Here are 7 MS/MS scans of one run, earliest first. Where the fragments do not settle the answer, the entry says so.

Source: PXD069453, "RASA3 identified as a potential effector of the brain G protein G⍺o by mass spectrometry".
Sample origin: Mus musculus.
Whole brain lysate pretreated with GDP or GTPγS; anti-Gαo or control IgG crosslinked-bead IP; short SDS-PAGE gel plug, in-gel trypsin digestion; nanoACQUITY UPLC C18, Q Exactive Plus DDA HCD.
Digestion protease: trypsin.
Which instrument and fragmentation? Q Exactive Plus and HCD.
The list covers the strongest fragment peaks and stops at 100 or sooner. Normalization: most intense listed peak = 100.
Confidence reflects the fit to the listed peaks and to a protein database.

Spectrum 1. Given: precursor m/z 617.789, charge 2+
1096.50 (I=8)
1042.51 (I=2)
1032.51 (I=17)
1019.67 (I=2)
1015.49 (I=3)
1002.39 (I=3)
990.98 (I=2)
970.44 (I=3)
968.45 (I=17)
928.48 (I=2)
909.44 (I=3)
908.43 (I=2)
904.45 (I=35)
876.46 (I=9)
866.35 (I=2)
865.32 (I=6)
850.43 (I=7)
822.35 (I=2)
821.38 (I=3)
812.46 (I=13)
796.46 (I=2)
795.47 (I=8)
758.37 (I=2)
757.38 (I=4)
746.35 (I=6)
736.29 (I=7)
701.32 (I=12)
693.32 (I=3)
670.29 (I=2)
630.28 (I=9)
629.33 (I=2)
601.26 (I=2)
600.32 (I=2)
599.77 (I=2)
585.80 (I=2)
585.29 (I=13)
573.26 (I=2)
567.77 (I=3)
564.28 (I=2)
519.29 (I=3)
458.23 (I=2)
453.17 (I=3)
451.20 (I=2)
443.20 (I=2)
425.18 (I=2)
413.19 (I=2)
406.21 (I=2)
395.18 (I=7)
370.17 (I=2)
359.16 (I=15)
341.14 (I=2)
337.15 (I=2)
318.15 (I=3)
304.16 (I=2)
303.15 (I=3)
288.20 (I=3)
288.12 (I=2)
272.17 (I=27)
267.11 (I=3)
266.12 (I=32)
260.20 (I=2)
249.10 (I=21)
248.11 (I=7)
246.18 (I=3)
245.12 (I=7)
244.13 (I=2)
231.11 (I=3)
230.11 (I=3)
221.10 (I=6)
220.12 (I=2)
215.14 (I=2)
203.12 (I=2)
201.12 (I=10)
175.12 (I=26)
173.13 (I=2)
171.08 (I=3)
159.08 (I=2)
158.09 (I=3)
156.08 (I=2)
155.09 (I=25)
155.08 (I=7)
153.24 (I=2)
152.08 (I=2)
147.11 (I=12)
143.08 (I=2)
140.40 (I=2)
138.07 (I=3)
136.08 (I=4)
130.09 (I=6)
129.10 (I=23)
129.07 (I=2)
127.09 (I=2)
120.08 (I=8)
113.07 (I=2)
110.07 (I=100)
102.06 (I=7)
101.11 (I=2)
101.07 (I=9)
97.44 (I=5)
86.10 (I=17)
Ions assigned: 110.07 immonium H | 904.45 y7-64 | 266.12 b2 | 175.12 y1 | 249.10 b2-17 | 968.45 y7 | 1032.51 y8-64 | 86.10 immonium L/I | 585.29 precursor-64^2 | 101.07 immonium Q | 1096.50 y8 | 120.08 immonium F | 102.06 immonium E | 248.11 b2-18 | 395.18 b3-18 | 757.38 y6-64 | 693.32 y5 | 158.09 y1-17 | 821.38 y6 | 564.28 y4 | 304.16 y2 | 629.33 y5-64 | 451.20 y3 | 670.29 b5 | 413.19 b3
Peptide call: HQFQELM[Oxidation]ER selected as M+1
Confidence: high
Formula: C52H80N16O17S

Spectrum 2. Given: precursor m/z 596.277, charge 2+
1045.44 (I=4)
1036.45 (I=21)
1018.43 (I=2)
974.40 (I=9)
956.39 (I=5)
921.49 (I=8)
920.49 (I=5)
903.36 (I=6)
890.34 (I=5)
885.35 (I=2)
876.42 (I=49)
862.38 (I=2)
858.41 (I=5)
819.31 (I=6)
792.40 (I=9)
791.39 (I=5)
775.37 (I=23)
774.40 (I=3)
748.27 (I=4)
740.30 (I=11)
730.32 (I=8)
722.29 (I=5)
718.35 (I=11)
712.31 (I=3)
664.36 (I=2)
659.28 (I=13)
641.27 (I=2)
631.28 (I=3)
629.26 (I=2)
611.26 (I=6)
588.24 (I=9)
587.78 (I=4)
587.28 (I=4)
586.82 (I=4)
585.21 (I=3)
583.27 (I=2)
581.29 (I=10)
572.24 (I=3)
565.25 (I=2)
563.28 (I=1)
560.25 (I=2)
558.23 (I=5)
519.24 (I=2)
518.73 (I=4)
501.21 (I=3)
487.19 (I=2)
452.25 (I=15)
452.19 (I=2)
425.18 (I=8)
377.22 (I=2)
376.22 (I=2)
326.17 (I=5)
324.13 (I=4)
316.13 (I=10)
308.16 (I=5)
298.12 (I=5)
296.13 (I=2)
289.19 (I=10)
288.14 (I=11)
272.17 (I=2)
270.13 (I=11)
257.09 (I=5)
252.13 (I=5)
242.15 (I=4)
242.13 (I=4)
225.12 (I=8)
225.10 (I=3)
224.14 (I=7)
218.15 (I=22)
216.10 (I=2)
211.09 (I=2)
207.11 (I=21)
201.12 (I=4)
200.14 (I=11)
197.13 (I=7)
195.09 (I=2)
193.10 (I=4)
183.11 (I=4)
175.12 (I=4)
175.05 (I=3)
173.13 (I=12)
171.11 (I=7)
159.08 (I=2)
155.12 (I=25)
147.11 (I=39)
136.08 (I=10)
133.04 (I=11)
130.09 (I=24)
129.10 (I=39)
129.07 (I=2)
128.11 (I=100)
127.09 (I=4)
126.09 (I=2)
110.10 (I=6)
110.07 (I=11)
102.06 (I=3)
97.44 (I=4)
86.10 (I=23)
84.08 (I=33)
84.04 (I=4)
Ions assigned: 128.11 a1 | 876.42 y8 | 147.11 y1 | 129.10 y1-18 | 84.08 immonium K-17 | 130.09 y1-17 | 86.10 immonium L/I | 775.37 y7 | 218.15 y2 | 1036.45 y9 | 452.25 y4 | 288.14 a2 | 133.04 immonium C(cam) | 110.07 immonium H | 740.30 b6 | 200.14 y2-18 | 718.35 y6 | 136.08 immonium Y | 316.13 b2 | 289.19 y3 | 581.29 y5 | 974.40 b8 | 425.18 int(TGHE) | 611.26 b5 | 903.36 b7 | 858.41 y8-18 | 298.12 b2-18 | 722.29 b6-18 | 956.39 b8-18 | 518.73 y9^2 | 587.78 precursor-18^2 iso1 | 84.04 immonium E-18 | 201.12 y2-17 | 587.28 precursor-18^2 | 1045.44 b9 | 324.13 int(GHE) | 712.31 a6 | 501.21 int(HEYA) | 102.06 immonium E | 885.35 b7-18 | 487.19 int(GHEY) | 1018.43 y9-18 | 195.09 int(GH) | 583.27 a5 | 159.08 int(TG) | 452.19 b7^2 | 563.28 y5-18
Peptide call: [Acetyl]-LC[Carbamidomethyl]TGHEYAAK
Confidence: fairly high
Formula: C51H78N14O17S; Species: Mus musculus

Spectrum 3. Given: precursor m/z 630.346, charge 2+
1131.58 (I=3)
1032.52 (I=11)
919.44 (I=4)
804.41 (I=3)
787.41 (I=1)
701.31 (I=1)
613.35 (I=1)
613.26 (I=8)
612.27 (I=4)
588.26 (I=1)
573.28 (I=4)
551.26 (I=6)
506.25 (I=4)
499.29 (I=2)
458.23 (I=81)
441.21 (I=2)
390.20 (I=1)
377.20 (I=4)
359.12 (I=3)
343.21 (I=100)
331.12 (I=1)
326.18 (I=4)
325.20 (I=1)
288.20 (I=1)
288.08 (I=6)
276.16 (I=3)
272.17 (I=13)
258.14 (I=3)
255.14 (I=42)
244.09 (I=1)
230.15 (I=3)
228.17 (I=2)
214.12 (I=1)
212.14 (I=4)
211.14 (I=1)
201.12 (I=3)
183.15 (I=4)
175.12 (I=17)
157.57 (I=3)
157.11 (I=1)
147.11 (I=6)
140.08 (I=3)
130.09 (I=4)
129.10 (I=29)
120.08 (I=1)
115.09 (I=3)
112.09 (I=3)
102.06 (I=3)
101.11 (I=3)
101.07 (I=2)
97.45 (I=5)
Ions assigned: 129.10 y1-18 | 1032.52 y9 | 147.11 y1 | 919.44 y8 | 506.25 y4 | 377.20 y3 | 130.09 y1-17 | 1131.58 y10 | 102.06 immonium E | 804.41 y7 | 258.14 y2-18 | 276.16 y2 | 101.11 a1 | 228.17 b2 | 211.14 b2-17
Peptide call: KVLDNAIETEK
Confidence: fairly high
Formula: C54H94N14O20; Species: Mus musculus

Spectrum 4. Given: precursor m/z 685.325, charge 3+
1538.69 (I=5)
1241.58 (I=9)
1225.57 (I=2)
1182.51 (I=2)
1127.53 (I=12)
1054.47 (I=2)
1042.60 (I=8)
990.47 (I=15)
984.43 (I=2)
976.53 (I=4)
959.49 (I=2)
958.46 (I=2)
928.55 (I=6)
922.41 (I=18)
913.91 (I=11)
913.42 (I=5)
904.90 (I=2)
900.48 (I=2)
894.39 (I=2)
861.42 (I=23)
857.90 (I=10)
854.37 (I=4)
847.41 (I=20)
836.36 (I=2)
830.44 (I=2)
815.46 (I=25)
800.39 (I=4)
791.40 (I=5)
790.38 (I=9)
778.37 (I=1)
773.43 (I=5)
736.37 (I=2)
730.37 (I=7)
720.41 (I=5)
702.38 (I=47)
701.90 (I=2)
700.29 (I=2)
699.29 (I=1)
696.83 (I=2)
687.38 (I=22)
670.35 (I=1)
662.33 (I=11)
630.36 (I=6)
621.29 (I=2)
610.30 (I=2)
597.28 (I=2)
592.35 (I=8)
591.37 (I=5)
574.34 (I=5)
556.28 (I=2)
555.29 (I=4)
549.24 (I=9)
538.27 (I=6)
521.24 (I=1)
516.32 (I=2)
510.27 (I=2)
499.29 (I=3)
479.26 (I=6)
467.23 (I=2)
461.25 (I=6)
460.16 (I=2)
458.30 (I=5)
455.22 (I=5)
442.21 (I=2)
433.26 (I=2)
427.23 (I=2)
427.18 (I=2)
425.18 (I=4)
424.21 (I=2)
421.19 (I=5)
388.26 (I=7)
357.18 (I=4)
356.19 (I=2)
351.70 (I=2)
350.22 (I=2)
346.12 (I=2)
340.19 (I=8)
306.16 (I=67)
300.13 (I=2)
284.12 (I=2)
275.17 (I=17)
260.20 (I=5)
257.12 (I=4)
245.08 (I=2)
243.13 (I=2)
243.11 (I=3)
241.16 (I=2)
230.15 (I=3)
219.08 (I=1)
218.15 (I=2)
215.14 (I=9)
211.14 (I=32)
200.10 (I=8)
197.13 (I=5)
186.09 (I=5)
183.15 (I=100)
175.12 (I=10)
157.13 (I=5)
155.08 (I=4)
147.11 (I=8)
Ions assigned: 183.15 a2 | 306.16 y2 | 211.14 b2 | 861.42 y7 | 922.41 y15^2 | 990.47 y8 | 1127.53 y9 | 913.91 y15-17^2 | 662.33 y5 | 175.12 y1 | 857.90 y14^2 | 1241.58 y10 | 215.14 int(LE-28) | 790.38 y6 | 549.24 y4 | 200.10 int(AQ) | 340.19 b3 | 455.22 b4 | 913.42 y15-18^2 | 421.19 y3 | 800.39 y13^2 | 357.18 int(IQD) | 230.15 int(TK) | 243.13 int(LE) | 346.12 int(DET) | 597.28 b10^2 | 621.29 y10^2 | 696.83 b12^2 | 245.08 int(ED)
Peptide call: [Delta:H(2)C(2)]-ALEDETKNHEAQIQDMR
Confidence: fairly high
Species: Mus musculus

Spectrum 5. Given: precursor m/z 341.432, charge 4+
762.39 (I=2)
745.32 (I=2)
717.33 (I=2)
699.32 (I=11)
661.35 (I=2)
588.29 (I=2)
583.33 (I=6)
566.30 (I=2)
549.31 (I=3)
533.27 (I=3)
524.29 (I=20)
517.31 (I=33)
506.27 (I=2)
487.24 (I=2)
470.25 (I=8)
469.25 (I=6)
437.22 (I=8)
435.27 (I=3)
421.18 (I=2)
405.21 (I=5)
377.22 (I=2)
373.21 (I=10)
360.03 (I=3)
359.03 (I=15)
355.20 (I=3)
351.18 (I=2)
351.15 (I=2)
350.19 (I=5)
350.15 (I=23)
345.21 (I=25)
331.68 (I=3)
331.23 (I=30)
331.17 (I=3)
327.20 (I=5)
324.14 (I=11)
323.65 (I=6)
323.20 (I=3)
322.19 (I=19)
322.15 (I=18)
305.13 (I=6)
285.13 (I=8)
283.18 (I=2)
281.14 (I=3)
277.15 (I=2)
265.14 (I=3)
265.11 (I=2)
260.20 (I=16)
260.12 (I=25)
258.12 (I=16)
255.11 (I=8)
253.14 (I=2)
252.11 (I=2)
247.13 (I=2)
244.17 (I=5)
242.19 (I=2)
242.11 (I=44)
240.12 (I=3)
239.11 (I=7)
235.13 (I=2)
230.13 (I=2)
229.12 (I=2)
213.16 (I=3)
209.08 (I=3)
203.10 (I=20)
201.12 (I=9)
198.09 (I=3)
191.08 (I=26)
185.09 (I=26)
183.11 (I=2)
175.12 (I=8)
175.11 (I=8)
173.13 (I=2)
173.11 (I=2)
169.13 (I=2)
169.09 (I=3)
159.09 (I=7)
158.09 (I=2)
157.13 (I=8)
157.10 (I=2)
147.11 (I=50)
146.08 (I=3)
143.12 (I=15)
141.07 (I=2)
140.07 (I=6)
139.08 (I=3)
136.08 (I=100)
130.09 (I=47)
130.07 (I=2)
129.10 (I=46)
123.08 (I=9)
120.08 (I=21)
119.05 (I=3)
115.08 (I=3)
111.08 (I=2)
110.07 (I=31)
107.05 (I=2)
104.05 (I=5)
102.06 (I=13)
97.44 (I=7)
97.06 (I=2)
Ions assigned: 147.11 y1 | 130.09 y1-17 | 129.10 y1-18 | 242.11 b3-18 | 110.07 immonium H | 185.09 b2-18 | 345.21 a4 | 260.12 b3 | 120.08 immonium F | 524.29 y4 | 203.10 b2 | 102.06 immonium E | 373.21 b4 | 175.11 a2 | 437.22 y7-18^2 | 355.20 b4-18 | 331.17 y5^2 | 487.24 y8-17^2 | 661.35 y5 | 762.39 y6 | 506.27 y4-18 | 377.22 y3
Peptide call: TTGIVETHFT[Dehydrated]FK
Confidence: fairly high
Formula: C64H95N15O18

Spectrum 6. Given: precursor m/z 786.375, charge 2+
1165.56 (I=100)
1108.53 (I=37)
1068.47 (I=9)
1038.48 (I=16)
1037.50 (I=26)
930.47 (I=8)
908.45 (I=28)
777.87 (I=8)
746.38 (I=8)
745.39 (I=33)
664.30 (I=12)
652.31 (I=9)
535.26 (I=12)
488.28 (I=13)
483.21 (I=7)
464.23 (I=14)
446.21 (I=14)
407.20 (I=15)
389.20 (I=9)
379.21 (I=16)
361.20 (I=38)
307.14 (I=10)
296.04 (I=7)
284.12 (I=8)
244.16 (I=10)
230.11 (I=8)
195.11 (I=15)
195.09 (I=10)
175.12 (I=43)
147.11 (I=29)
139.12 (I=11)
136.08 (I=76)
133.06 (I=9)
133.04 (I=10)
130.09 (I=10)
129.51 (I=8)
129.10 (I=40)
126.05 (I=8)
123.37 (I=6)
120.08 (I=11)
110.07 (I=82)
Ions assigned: 1165.56 y11 | 110.07 immonium H | 136.08 immonium Y | 175.12 y1 | 1108.53 y10 | 745.39 y7 | 908.45 y8 | 1037.50 y9 | 379.21 a4 | 407.20 b4 | 195.11 b2-18 | 464.23 b5 | 446.21 b5-18 | 488.28 y4 | 535.26 b6 | 664.30 b7 | 195.09 int(GH) | 389.20 b4-18 | 777.87 precursor-17^2
Peptide call: [Acetyl]-IGGHGAEYGAEALER
Confidence: fairly high
Formula: C67H102N20O24

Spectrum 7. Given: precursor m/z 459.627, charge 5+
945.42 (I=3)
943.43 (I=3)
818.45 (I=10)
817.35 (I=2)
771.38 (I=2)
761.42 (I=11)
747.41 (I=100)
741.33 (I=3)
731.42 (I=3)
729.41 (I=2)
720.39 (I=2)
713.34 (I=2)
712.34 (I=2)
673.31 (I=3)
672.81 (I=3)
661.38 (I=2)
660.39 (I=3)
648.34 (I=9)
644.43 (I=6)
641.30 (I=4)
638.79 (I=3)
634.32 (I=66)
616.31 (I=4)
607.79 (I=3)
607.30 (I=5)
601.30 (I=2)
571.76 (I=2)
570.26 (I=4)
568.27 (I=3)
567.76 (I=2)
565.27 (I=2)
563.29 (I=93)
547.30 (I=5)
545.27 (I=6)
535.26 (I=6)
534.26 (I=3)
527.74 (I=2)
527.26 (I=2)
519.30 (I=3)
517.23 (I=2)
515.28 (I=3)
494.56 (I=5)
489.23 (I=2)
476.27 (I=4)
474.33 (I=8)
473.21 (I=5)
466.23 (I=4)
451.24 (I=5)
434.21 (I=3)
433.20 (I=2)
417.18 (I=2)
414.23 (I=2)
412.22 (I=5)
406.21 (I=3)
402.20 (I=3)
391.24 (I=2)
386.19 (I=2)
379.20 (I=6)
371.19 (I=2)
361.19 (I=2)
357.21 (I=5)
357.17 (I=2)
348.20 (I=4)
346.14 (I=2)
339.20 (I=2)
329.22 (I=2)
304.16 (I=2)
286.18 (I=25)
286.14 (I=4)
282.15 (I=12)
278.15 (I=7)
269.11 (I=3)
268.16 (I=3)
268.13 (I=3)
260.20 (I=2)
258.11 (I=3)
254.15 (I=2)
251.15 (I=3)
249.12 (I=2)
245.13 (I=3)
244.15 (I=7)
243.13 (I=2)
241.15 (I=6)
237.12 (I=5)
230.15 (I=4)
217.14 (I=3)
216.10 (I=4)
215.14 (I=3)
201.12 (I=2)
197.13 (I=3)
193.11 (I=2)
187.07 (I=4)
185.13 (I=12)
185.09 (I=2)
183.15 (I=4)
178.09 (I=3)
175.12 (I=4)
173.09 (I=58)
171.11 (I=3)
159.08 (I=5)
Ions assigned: 634.32 y5 | 173.09 b3^2 | 535.26 y4 | 494.56 y13^3 | 616.31 y5-18 | 286.14 int(N[Deamidated]GL) | 230.15 b2 | 348.20 int(PLH) | 515.28 b5 | 673.31 y12^2 iso1 | 943.43 y8 | 268.13 y4^2 | 672.81 y12^2 | 741.33 y13^2 | 406.21 y3 | 402.20 b4 | 527.74 y9-17^2 | 771.38 y6 | 571.76 y10^2 | 386.19 y6^2
Peptide call: TKN[Deamidated]GLSPLHMAAQGDHVEC[Carbamidomethyl]VK selected as M+1
Confidence: low